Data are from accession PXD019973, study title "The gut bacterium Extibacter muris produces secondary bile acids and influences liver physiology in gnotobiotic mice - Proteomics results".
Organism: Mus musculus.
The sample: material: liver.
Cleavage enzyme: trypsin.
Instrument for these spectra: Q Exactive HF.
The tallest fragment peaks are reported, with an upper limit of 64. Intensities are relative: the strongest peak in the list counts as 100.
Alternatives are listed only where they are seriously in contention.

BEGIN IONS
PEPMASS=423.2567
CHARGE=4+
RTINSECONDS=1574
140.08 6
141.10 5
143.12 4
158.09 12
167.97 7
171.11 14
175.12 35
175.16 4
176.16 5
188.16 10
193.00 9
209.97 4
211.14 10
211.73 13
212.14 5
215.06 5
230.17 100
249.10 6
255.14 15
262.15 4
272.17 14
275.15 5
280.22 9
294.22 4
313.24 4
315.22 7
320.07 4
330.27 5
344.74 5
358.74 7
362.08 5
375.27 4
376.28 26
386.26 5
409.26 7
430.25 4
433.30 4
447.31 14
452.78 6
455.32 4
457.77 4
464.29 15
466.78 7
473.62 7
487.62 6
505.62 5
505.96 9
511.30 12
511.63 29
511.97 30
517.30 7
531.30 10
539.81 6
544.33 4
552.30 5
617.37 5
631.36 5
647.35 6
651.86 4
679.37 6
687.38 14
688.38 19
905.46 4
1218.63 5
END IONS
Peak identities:
| m/z | ion |
|---|---|
| 230.17 | tag ion |
| 175.12 | y1 |
| 255.14 | y2-NH3 |
| 272.17 | y2 |
| 158.09 | y1-NH3 |
| 531.30 | b5(2+) |
| 466.78 | b4(2+) |
| 315.22 | y3(2+) |
| 358.74 | b2(2+) |
| 473.62 | b6(3+) |
| 552.30 | y7(2+) |
| 457.77 | b4-H2O(2+) |
| 294.22 | b1(2+) |
Top hit: (+229.16)-K(+229.16)EESEK(+229.16)PR
Certainty: very strong, 99%
Modified residues: a TMT 6/10/11-plex tag on the N-terminus, a TMT 6/10/11-plex tag on K1 and a TMT 6/10/11-plex tag on K6 | Precursor error: -3.1 ppm | Precursor neutral mass: 1688.998 Da | Residues whose order the peaks leave open: E3-S4